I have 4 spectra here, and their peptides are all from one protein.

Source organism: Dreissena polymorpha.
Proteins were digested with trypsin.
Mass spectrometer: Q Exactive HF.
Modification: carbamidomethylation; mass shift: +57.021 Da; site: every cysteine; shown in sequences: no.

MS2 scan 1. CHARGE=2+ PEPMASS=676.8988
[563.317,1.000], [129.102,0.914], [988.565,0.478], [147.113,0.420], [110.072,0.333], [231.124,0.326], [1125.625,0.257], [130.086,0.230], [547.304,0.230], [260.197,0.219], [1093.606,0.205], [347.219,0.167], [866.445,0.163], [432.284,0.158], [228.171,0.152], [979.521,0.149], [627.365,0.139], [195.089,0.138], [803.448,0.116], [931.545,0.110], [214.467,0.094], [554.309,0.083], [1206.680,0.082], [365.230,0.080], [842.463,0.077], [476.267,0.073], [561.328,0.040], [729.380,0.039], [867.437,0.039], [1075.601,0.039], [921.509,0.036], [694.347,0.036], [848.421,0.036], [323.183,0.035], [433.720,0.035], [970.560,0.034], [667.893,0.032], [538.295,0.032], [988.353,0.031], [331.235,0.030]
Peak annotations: y1 at 147.113, y2 at 260.197, y3 at 331.235, y4 at 432.284, y5 at 561.328, y7 at 803.448, y8 at 931.545, y9 at 988.565, y10 at 1125.625, y10++ at 563.317, y11++ at 627.365, b2 at 228.171, b3 at 365.230, b8 at 921.509, b10 at 1093.606, b10++ at 547.304, b11 at 1206.680, y1-H2O at 129.102, y1-NH3 at 130.086, y9-H2O at 970.560, y10-H2O++ at 554.309, b3-H2O at 347.219, b10-H2O at 1075.601, b10-H2O++ at 538.295, precursor-H2O++ at 667.893, internal-HG at 195.089, internal-KHG at 323.183, H immonium at 110.072
Candidates:
- VKHGKEIETAIK (0.99)

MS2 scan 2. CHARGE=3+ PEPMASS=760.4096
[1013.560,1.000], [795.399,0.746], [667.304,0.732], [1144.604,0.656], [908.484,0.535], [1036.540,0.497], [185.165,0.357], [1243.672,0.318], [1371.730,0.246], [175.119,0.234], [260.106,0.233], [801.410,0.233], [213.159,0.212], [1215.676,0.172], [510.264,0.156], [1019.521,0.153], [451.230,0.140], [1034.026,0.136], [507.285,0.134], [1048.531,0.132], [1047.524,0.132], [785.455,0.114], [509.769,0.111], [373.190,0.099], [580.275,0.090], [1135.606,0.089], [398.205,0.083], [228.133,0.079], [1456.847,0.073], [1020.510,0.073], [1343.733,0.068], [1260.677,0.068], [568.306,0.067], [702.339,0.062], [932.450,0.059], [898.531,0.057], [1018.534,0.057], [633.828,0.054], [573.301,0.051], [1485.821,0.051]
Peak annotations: y1 at 175.119, y3 at 451.230, y4 at 580.275, y5 at 667.304, y6 at 795.399, y6++ at 398.205, y7 at 908.484, y8 at 1036.540, y9 at 1135.606, y9++ at 568.306, y10++ at 633.828, y17++ at 1034.026, b2 at 213.159, b7 at 785.455, b8 at 898.531, b9 at 1013.560, b9++ at 507.285, b10 at 1144.604, b11 at 1243.672, b12 at 1371.730, y8-H2O at 1018.534, y8-NH3 at 1019.521, y8-H2O++ at 509.769, y8-NH3++ at 510.264, a2 at 185.165, a11 at 1215.676, a12 at 1343.733, internal-VQ at 228.133
Candidates:
- VIVTRSEIDMVQIKSEFER (0.99)

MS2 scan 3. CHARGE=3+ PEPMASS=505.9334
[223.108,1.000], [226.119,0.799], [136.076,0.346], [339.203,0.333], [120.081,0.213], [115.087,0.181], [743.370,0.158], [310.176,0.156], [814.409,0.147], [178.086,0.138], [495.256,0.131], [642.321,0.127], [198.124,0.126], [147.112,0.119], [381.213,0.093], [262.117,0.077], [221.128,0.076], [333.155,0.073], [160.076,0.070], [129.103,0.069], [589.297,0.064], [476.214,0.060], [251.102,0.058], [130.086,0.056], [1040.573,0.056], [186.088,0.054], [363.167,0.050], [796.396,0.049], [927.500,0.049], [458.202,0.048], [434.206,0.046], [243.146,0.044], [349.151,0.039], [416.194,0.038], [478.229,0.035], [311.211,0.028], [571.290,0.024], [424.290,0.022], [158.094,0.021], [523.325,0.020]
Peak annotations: y1 at 147.112, y2 at 310.176, y3 at 381.213, y4 at 495.256, y5 at 642.321, y6 at 743.370, y7 at 814.409, y8 at 927.500, y9 at 1040.573, b2 at 251.102, b4 at 476.214, b5 at 589.297, y1-H2O at 129.103, y1-NH3 at 130.086, y4-NH3 at 478.229, y7-H2O at 796.396, b4-H2O at 458.202, b5-H2O at 571.290, a2 at 223.108, internal-NA-CO at 158.094, internal-NA at 186.088, internal-PQ-CO at 198.124, internal-PQ at 226.119, internal-FN at 262.117, internal-FNA at 333.155, internal-PQL at 339.203, internal-NAY at 349.151, internal-TFN at 363.167, internal-ATFN at 434.206, internal-PQLLA at 523.325, F immonium at 120.081, Y immonium at 136.076
Candidates:
- SYPQLLATFNAYK (0.99)

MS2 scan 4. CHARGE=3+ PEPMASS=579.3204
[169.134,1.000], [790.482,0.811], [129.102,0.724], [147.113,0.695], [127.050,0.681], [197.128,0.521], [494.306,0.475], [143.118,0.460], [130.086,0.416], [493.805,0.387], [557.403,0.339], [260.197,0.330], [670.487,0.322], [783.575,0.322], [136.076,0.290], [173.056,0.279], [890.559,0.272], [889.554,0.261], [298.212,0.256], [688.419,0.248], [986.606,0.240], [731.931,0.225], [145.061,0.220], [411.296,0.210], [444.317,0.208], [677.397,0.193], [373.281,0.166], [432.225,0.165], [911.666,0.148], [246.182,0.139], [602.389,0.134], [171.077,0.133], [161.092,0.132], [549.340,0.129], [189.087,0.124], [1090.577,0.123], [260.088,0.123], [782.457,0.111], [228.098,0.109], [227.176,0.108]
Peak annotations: y1 at 147.113, y2 at 260.197, y3 at 373.281, y4 at 444.317, y5 at 557.403, y6 at 670.487, y7 at 783.575, y8 at 911.666, y10++ at 602.389, y12++ at 688.419, y13++ at 731.931, y14++ at 782.457, b2 at 173.056, y1-H2O at 129.102, y1-NH3 at 130.086, a2 at 145.061, internal-SGD at 260.088, internal-LLA at 298.212, internal-LLLA at 411.296, Y immonium at 136.076
Candidates:
- GDTSGDYEKLLLALIK (0.99)

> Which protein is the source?
Annexin (DPMN_098065, A0A9D4R6A9).

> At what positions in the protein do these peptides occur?
SYPQLLATFNAYK (211-223), VKHGKEIETAIK (224-235), VIVTRSEIDMVQIKSEFER (281-299), GDTSGDYEKLLLALIK (311-326).

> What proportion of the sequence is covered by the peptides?
Of the 328 residues in the protein, the peptides cover 60, or 18%.